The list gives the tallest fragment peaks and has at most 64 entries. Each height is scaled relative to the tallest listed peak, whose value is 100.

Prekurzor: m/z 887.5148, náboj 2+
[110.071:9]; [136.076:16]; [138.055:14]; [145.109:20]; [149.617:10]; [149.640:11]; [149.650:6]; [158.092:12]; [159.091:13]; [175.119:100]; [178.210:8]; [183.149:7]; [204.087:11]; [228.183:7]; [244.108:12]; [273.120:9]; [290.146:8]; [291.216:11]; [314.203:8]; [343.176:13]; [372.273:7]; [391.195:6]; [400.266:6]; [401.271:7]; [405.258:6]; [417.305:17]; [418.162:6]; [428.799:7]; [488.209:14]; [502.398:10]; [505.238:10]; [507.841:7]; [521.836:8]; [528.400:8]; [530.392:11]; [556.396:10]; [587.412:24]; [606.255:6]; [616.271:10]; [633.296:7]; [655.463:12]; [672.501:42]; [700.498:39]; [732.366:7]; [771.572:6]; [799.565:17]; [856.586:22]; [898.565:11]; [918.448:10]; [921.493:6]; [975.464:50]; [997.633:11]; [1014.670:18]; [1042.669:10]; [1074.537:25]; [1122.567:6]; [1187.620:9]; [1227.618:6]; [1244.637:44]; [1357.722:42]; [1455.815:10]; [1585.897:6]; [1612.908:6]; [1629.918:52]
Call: [+144.1021]-K[+144.1021]LGLVGWVQNTDR (prob. 99%)
PTMs: an iTRAQ 4-plex tag on the N-terminus and an iTRAQ 4-plex tag on K1
Error: +0.5 ppm
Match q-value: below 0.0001
Taxon: Mus musculus
Measured neutral mass: 1773.015 Da
Residues whose order the peaks leave open: none
Fragment assignments:
ion	m/z
y1	175.119
y2	290.146
y3	391.195
y4	505.238
y5	633.296
y6	732.366
y7	918.448
y8	975.464
y9	1074.537
y10	1187.620
y11	1244.637
y12	1357.722
b1	417.305
b2	530.392
b3	587.412
b4	700.498
b5	799.565
b6	856.586
b6^2+	428.799
b7	1042.669
b7^2+	521.836
y1-NH3	158.092
y2-NH3	273.120
y4-NH3	488.209
y5-NH3	616.271
y11-NH3	1227.618
a2	502.398
a4	672.501
a5	771.572
a7	1014.670
internal GW	244.108
internal VGW	343.176
immonium W	159.091
whole tag	145.109

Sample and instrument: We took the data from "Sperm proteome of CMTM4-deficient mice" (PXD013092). The analysed material came from Mus musculus. Sample details: material: sperm; itraq mix: Cmtm4 knockout and wild type. enzyme=trypsin. Measurements were performed with Q Exactive as the instrument.